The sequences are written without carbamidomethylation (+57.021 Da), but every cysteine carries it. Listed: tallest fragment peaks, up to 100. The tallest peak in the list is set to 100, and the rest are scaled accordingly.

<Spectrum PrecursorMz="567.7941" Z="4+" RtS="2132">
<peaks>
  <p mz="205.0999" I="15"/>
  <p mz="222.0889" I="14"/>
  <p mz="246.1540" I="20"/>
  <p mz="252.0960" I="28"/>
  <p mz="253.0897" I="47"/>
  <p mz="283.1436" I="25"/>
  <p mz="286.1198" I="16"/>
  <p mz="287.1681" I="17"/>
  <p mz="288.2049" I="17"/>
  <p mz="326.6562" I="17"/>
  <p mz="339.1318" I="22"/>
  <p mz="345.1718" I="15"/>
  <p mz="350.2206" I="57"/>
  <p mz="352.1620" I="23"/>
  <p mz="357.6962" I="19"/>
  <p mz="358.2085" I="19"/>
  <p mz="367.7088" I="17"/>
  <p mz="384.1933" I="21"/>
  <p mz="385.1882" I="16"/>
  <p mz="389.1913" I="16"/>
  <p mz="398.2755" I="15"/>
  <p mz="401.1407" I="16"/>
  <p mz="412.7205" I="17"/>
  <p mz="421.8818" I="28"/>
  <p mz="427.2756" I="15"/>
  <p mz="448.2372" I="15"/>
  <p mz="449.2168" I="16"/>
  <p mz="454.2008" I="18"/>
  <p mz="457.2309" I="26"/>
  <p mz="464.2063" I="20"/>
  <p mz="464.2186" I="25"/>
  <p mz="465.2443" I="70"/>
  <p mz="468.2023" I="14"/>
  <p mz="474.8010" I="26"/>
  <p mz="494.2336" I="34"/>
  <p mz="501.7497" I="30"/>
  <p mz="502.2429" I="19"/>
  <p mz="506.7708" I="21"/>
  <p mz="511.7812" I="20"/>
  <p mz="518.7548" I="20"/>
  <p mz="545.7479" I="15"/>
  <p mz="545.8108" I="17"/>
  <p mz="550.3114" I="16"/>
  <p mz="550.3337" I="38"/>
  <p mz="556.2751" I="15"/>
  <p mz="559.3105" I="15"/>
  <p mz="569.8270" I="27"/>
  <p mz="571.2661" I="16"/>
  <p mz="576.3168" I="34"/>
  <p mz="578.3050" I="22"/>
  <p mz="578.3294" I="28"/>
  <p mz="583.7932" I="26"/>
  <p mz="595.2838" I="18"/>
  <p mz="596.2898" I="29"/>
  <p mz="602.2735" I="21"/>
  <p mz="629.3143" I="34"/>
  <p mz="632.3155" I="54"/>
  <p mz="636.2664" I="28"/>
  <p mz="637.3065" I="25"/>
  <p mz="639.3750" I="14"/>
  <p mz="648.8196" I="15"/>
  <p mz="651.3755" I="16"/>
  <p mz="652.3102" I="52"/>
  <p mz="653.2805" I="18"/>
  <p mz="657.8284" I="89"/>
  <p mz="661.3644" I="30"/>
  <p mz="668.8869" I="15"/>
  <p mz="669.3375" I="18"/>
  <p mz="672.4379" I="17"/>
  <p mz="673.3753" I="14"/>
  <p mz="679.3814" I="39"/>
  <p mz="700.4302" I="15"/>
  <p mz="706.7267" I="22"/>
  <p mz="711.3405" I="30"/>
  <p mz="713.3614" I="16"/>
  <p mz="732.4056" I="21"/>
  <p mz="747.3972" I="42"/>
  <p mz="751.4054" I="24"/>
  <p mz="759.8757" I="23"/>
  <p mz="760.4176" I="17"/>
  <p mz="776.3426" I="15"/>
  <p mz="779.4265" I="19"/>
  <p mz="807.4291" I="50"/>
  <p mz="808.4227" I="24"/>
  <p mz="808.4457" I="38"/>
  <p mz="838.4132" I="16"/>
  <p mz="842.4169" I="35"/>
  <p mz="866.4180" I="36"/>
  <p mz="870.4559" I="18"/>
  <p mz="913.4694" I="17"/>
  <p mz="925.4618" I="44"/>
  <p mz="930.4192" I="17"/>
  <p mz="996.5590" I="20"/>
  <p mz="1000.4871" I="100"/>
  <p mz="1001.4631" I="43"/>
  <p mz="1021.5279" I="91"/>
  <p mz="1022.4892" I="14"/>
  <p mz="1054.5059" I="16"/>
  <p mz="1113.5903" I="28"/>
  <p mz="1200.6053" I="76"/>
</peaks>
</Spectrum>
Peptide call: IVHDITAGFGGSISAEHGLGAMK
Reliability: high
Modifications: none | Formula: C99H158N28O31S | Theoretical neutral mass: 2267.1369 Da | Precursor mass error: +4.6 ppm | Share of listed intensity explained: 33% | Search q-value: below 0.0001 | From protein: FAD/FMN-containing dehydrogenase (CCNA_03500, A0A0H3CD86) | Organism: Caulobacter vibrioides | Precursor neutral mass: 2267.147 Da
What each peak is: b3 at 350.2206 | int(VHD) at 352.1620 | y4-17 at 389.1913 | y9^2+ at 457.2309 | b4 at 465.2443 | a5 at 550.3337 | y6 at 576.3168 | b5 at 578.3294 | y13^2+ at 629.3143 | y14-18^2+ at 648.8196 | y14^2+ at 657.8284 | b6-18 at 661.3644 | b14-18^2+ at 669.3375 | b6 at 679.3814 | b7-18 at 732.4056 | y16^2+ at 759.8757 | b8 at 807.4291 | y8 at 842.4169 | b18-18^2+ at 866.4180 | y9 at 913.4694 | y10 at 1000.4871 | y12 at 1200.6053

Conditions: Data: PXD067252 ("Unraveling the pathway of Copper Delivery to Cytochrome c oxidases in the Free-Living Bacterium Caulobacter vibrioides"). Derived from Caulobacter vibrioides NA1000. The sample: strain: NA1000; material: whole cells. enzyme=trypsin. Analysis was carried out on timsTOF Pro.